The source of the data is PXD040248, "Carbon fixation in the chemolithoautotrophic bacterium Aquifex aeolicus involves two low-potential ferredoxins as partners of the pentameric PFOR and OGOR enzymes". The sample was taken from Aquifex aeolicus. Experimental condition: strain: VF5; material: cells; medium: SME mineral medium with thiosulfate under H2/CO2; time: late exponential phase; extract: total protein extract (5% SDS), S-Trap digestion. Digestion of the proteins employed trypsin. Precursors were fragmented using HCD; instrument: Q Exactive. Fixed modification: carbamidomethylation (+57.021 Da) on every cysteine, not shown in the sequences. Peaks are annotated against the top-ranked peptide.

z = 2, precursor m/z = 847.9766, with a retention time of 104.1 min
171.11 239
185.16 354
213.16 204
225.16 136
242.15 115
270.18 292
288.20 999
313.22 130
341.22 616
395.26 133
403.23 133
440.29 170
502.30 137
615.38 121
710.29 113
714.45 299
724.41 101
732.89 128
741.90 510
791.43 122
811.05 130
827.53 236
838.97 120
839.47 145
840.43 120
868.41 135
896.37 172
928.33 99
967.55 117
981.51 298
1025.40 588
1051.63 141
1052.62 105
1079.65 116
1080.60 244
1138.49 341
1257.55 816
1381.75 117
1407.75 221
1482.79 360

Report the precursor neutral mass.
It is 1693.939 Da, since (m/z − 1.00728) × 2 gives that value.

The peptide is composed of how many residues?
The peptide is 16 residues long.

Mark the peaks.
288.20 → y2
403.23 → y3
502.30 → y4
615.38 → y5
714.45 → y6
827.53 → y7
1051.63 → y9
1381.75 → y13
1482.79 → y14
741.90 → y14²⁺
791.43 → y15²⁺
213.16 → b2
868.41 → b9
981.51 → b10
1407.75 → b14
732.89 → y14-H2O²⁺
185.16 → a2
838.97 → precursor-H2O²⁺
839.47 → precursor-NH3²⁺

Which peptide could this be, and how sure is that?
{"IVTGGTDSHIVLVDLR": "near certain"}
Probably mixed in: VAVAVPPQEEEGEEIT, 2+, precursor 848.92. Ions: b2 171.11, b3 270.18, b4 341.22, b5 440.29, y11 1257.55